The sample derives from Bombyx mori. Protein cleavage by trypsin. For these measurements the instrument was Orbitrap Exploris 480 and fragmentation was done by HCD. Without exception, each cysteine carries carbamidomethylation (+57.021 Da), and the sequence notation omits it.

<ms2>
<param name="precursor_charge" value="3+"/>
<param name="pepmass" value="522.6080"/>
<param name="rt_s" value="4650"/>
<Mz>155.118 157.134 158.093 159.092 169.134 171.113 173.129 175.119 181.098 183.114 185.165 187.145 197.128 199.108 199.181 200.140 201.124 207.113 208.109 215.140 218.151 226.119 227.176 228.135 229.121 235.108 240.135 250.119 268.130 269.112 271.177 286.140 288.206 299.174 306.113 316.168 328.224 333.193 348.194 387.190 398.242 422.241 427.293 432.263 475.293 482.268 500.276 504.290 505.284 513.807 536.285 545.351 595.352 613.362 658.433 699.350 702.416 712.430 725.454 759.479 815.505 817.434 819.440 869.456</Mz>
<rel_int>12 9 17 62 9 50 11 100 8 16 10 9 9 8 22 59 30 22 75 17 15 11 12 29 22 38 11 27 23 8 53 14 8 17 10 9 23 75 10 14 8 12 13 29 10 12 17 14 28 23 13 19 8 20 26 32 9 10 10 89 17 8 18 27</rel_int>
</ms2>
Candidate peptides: {"NIAVNNAGLYNGFAK": "99%"}
Monoisotopic mass: 1564.7998 Da; Mass error: +1.5 ppm; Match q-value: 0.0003; Residues the ladder does not order: N1-I2, N5-A7, G8-L9, A14-K15
What each peak is: y3(2+) (183.114), a2 (200.140), y2-17 (201.124), y2 (218.151), b2 (228.135), a3 (271.177), b3 (299.174), y3-17 (348.194), b4 (398.242), y4 (422.241), y5 (536.285), y6 (699.350), y8 (869.456)